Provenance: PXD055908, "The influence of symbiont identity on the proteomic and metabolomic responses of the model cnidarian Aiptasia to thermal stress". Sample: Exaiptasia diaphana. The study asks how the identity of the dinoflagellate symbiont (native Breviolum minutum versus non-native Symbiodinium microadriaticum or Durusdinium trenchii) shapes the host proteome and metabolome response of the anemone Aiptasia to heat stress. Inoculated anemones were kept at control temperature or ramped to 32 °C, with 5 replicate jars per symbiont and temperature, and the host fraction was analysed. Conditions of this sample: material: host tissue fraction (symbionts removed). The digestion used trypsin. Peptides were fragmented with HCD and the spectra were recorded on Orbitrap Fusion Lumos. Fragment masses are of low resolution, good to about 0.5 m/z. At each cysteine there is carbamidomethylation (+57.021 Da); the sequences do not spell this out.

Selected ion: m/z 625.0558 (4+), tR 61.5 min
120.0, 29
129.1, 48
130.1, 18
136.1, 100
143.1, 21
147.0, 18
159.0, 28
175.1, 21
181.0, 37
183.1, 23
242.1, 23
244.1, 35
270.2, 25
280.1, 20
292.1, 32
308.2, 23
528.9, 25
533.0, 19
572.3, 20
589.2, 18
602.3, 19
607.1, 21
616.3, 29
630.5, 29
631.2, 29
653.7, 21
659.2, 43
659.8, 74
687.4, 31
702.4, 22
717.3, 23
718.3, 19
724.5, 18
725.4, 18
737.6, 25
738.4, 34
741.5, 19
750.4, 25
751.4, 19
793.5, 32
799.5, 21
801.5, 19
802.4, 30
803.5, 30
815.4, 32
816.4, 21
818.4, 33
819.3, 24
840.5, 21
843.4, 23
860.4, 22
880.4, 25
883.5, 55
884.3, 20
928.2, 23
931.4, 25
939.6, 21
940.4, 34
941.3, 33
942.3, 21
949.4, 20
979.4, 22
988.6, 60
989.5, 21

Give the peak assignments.
y1+ +R 175.1
y8+ 928.2
y11++ +GFK 631.2
y12++ +L 687.4
y13++ +T 738.4
y14++ +Q 802.4
y15++ +Y 883.5
y16++ +L 940.4
y17++ +P 988.6
b2+ +YQ 292.1
b14++ 843.4
y10++ or b5-NH3+ 602.3
F immonium 120.0
Y immonium 136.1

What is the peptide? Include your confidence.
#1 YQTEPLYQTLGFKDEGSHLDR | 0.99

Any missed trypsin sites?
The sequence shows 1: after K13.

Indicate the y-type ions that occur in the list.
y1, y8, y11, y12, y13, y14, y15, y16 and y17.

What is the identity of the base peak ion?
m/z 136.1 = Y immonium; the immonium ion of tyrosine.